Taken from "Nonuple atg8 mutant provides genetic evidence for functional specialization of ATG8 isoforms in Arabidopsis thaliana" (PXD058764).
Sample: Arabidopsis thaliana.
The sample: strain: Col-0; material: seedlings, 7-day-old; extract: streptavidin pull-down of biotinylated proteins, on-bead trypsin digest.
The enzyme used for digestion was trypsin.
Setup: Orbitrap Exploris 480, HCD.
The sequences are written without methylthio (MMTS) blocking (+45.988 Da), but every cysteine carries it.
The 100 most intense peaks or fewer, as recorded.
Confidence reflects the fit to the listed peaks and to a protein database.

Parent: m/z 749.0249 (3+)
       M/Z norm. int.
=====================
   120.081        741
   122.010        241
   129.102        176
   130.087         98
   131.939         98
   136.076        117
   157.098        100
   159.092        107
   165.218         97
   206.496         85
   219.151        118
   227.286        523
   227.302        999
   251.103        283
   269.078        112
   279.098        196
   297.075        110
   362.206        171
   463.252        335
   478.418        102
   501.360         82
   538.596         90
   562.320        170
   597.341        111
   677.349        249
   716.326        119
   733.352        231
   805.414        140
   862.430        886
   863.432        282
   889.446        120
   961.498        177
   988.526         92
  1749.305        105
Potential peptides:
#1 DYLNNIVGVCFVGQDVTSQK, 0.99
Calculated monoisotopic mass: 2244.0555 Da
Explained intensity: 64%
Stretches of unproven order: D1-Y2, L3-I6, V7-G8, C10-F11, S18-K20
Peak identities:
y8	862.43
immonium F	120.08
y4	463.25
a2	251.10
y8 isotope	863.43
y6	677.35
b6	733.35
b2	279.10
y9	961.50
y1-H2O	129.10
y3	362.21
y5	562.32
y7	805.41
b8	889.45
b6-NH3	716.33
immonium Y	136.08
internal CF-CO	269.08
internal CF	297.08
internal VG	157.10
y1-NH3	130.09
b9	988.53